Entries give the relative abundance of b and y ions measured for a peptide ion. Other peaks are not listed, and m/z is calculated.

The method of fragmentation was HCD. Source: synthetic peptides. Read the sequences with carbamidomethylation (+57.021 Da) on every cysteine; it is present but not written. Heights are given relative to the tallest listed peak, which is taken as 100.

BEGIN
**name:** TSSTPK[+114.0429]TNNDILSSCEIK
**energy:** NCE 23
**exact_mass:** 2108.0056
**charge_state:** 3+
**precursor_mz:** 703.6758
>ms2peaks
147.113 : 3 y1+
189.087 : 22 b2+
260.197 : 2 y2+
276.119 : 2 b3+
377.167 : 10 b4+
418.713 : 4 y7++
475.255 : 2 y8++
523.249 : 2 b9++
549.270 : 3 y4+
580.763 : 17 b10++
636.302 : 10 y5+
637.305 : 12 b11++
646.811 : 2 y11++
693.847 : 3 b12++
697.335 : 6 y12++
716.357 : 5 b6+
723.334 : 52 y6+
737.363 : 2 b13++
817.405 : 3 b7+
818.404 : 4 y13++
836.418 : 79 y7+
866.930 : 100 y14++
917.454 : 14 y15++
931.448 : 2 b8+
949.502 : 13 y8+
960.970 : 35 y16++
1004.486 : 5 y17++
1064.529 : 6 y9+
1160.518 : 8 b10+
1178.572 : 2 y10+
1273.602 : 2 b11+
1393.663 : 2 y12+
END

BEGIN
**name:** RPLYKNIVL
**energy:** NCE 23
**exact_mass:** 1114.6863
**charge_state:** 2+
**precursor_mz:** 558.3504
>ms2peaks
132.102 : 1 y1+
231.170 : 12 y2+
254.161 : 2 b2+
367.245 : 3 b3+
386.727 : 2 b6++
443.269 : 25 b7++
492.803 : 100 b8++
530.309 : 14 b4+
658.404 : 9 b5+
772.446 : 5 b6+
885.531 : 13 b7+
959.592 : 2 y8+
END

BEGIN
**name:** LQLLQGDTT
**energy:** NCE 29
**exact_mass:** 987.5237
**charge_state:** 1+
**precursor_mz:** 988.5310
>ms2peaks
242.150 : 16 b2+
355.234 : 100 b3+
468.318 : 14 b4+
521.220 : 5 y5+
634.304 : 22 y6+
869.473 : 6 b8+
END

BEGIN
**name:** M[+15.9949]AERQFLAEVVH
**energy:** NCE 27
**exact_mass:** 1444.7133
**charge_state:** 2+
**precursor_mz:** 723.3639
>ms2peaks
156.077 : 100 y1+
255.145 : 33 y2+
354.214 : 7 y3+
390.179 : 2 b6++
446.721 : 5 b7++
482.239 : 11 b8++
483.256 : 3 y4+
504.223 : 1 b4+
546.761 : 35 b9++
549.806 : 2 y9++
554.293 : 4 y5+
596.295 : 8 b10++
645.829 : 2 b11++
779.350 : 3 b6+
892.435 : 5 b7+
963.472 : 6 b8+
1092.514 : 20 b9+
1191.583 : 23 b10+
1227.648 : 6 y10+
1290.651 : 41 b11+
END

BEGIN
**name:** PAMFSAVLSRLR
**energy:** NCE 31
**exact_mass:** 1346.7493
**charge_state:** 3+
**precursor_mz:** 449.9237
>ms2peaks
169.097 : 23 b2+
175.119 : 13 y1+
288.203 : 1 y2+
300.138 : 4 b3+
322.714 : 1 y5++
372.248 : 2 y6++
407.767 : 3 y7++
451.283 : 14 y8++
524.817 : 38 y9++
531.336 : 4 y4+
590.337 : 87 y10++
625.856 : 100 y11++
644.420 : 2 y5+
743.489 : 2 y6+
901.558 : 2 y8+
END

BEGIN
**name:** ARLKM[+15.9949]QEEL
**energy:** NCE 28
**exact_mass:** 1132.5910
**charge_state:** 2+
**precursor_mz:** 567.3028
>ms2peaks
132.102 : 9 y1+
228.146 : 11 b2+
261.145 : 6 y2+
308.684 : 2 b5++
341.230 : 8 b3+
372.713 : 13 b6++
390.187 : 3 y3+
437.234 : 40 b7++
469.325 : 26 b4+
501.755 : 100 b8++
518.246 : 4 y4+
531.784 : 1 y8++
616.360 : 15 b5+
665.281 : 5 y5+
744.419 : 14 b6+
793.376 : 2 y6+
873.461 : 19 b7+
906.460 : 6 y7+
1002.504 : 4 b8+
END

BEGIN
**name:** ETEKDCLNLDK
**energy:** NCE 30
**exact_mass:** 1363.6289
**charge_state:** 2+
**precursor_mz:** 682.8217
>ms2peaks
147.113 : 50 y1+
231.098 : 12 b2+
262.140 : 100 y2+
375.224 : 55 y3+
503.255 : 24 y8++
567.777 : 15 y9++
618.300 : 18 y10++
877.408 : 4 y7+
990.420 : 6 b8+
1005.503 : 45 y8+
1134.546 : 32 y9+
END

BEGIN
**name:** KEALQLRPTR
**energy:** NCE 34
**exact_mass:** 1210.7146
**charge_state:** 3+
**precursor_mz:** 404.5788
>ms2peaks
175.119 : 10 y1+
321.706 : 1 y5++
373.219 : 10 y3+
385.735 : 3 y6++
442.277 : 7 y7++
477.796 : 53 y8++
542.317 : 100 y9++
END

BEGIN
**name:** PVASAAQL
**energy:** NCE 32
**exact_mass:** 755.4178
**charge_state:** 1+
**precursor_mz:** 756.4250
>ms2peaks
197.128 : 57 b2+
260.160 : 20 y2+
268.166 : 100 b3+
331.198 : 10 y3+
355.198 : 79 b4+
426.235 : 75 b5+
489.267 : 8 y5+
497.272 : 74 b6+
560.304 : 11 y6+
625.330 : 38 b7+
END

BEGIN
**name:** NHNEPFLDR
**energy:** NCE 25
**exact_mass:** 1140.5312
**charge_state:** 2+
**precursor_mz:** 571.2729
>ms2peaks
175.119 : 21 y1+
252.109 : 100 b2+
290.146 : 4 y2+
366.152 : 11 b3+
403.230 : 3 y3+
495.195 : 27 b4+
514.251 : 56 y8++
550.298 : 2 y4+
647.351 : 50 y5+
739.316 : 2 b6+
776.394 : 23 y6+
852.400 : 2 b7+
890.437 : 76 y7+
967.427 : 6 b8+
END

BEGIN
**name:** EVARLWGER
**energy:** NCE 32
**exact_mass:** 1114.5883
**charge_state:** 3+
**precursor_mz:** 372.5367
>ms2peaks
175.119 : 59 y1+
181.095 : 1 y3++
229.118 : 5 b2+
304.162 : 6 y2+
361.183 : 100 y3+
408.727 : 19 y6++
444.246 : 90 y7++
493.780 : 11 y8++
547.262 : 31 y4+
660.346 : 16 y5+
END

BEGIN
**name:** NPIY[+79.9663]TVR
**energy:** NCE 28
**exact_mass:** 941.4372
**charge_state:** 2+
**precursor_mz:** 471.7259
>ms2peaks
175.119 : 18 y1+
212.103 : 4 b2+
274.187 : 13 y2+
325.187 : 5 b3+
366.178 : 9 y5++
375.235 : 15 y3+
414.704 : 100 y6++
618.265 : 82 y4+
731.349 : 34 y5+
828.402 : 7 y6+
END

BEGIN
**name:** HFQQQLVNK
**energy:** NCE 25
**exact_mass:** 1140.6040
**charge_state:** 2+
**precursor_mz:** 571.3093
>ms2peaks
147.113 : 23 y1+
261.156 : 99 y2+
285.135 : 100 b2+
335.159 : 16 b5++
360.224 : 26 y3+
391.701 : 21 b6++
413.193 : 11 b3+
441.235 : 7 b7++
473.308 : 11 y4+
498.257 : 3 b8++
502.780 : 19 y8++
541.252 : 13 b4+
601.367 : 9 y5+
669.310 : 31 b5+
729.425 : 22 y6+
782.394 : 50 b6+
857.484 : 89 y7+
881.463 : 95 b7+
995.506 : 23 b8+
1004.552 : 70 y8+
END

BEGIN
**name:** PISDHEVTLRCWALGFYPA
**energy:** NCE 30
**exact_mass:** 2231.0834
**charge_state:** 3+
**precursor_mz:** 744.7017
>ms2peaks
187.108 : 100 y2+
211.144 : 2 b2+
350.171 : 8 y3+
413.203 : 3 b4+
550.262 : 2 b5+
679.305 : 4 b6+
738.382 : 1 y7+
747.862 : 4 b12++
778.373 : 3 b7+
783.380 : 13 b13++
839.922 : 10 b14++
868.433 : 37 b15++
879.421 : 1 b8+
941.967 : 31 b16++
992.505 : 1 b9+
1023.499 : 14 b17++
END